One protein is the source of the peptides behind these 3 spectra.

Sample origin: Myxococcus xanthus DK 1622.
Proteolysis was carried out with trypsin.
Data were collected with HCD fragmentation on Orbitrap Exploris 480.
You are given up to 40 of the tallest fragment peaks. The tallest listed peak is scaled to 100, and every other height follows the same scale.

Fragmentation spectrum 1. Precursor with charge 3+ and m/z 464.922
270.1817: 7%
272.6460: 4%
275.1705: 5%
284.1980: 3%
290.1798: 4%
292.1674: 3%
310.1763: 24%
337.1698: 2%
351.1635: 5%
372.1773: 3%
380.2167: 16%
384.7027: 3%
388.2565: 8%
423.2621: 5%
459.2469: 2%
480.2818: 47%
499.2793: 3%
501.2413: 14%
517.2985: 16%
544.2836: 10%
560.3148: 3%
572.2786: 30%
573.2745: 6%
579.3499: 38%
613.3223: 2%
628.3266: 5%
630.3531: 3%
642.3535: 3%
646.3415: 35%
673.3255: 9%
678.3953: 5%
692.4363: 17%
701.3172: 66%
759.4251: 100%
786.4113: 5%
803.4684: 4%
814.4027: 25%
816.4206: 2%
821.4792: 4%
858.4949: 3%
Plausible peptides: {"TREGGAELVGLYK": "99%"}
Peak annotations: 310.1763 -> y2, 423.2621 -> y3, 480.2818 -> y4, 579.3499 -> y5, 290.1798 -> y5 2+, 692.4363 -> y6, 821.4792 -> y7, 646.3415 -> y12 2+, 501.2413 -> b5, 572.2786 -> b6, 701.3172 -> b7, 351.1635 -> b7 2+, 814.4027 -> b8, 292.1674 -> y2-H2O, 803.4684 -> y7-H2O, 544.2836 -> a6, 673.3255 -> a7, 786.4113 -> a8, 459.2469 -> p-NH3 3+, 270.1817 -> internal LVG

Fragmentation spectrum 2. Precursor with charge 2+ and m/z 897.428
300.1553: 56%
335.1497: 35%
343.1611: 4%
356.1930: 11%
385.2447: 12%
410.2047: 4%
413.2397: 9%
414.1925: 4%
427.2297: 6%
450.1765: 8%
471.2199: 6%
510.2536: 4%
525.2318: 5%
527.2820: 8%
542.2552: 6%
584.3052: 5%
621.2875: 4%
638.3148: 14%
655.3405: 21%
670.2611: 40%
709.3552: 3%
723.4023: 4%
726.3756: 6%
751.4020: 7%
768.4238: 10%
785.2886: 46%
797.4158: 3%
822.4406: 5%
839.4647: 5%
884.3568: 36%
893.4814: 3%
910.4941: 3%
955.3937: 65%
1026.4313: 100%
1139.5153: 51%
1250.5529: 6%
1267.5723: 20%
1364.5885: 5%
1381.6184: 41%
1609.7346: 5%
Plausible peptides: {"ALDINQLAAVDGYDC(cam)R": "99%"}
Peak annotations: 335.1497 -> y2, 450.1765 -> y3, 670.2611 -> y5, 785.2886 -> y6, 884.3568 -> y7, 955.3937 -> y8, 1026.4313 -> y9, 1139.5153 -> y10, 1267.5723 -> y11, 1381.6184 -> y12, 1609.7346 -> y14, 300.1553 -> b3, 413.2397 -> b4, 527.2820 -> b5, 655.3405 -> b6, 768.4238 -> b7, 839.4647 -> b8, 910.4941 -> b9, 1250.5529 -> y11-NH3, 1364.5885 -> y12-NH3, 510.2536 -> b5-NH3, 638.3148 -> b6-NH3, 751.4020 -> b7-NH3, 822.4406 -> b8-NH3, 385.2447 -> a4, 343.1611 -> internal DIN, 356.1930 -> internal INQ, 427.2297 -> internal NQLA, 471.2199 -> internal DINQ

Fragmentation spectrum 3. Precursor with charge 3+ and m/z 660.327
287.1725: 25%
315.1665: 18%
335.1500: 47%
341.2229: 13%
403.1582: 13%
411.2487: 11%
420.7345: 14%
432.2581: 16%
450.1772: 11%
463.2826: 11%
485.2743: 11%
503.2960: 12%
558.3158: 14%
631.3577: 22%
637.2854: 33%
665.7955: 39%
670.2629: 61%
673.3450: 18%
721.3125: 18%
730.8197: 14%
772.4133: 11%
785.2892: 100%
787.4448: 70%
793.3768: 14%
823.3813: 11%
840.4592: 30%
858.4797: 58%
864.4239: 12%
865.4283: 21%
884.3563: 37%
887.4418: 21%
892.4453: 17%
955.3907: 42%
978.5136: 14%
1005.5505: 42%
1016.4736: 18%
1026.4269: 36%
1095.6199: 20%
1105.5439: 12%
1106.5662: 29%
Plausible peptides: {"GKALDINQLAAVDGYDC(cam)R": "99%"}
Peak annotations: 335.1500 -> y2, 450.1772 -> y3, 670.2629 -> y5, 785.2892 -> y6, 884.3563 -> y7, 955.3907 -> y8, 1026.4269 -> y9, 485.2743 -> b5, 840.4592 -> b8, 420.7345 -> b8 2+, 1095.6199 -> b11
Apparently also in the isolation window: ADFSVEGPC(cam)EDVDFHVR (3+), giving 411.2487 -> y3, 558.3158 -> y4, 673.3450 -> y5, 772.4133 -> y6, 887.4418 -> y7

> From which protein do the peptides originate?
Malate dehydrogenase (mdh, Q6ZZC6).

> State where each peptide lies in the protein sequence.
GKALDINQLAAVDGYDCR (47-64), ALDINQLAAVDGYDCR (49-64), TREGGAELVGLYK (215-227).

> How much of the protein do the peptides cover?
Residue count: 31 covered of 314 total (10%).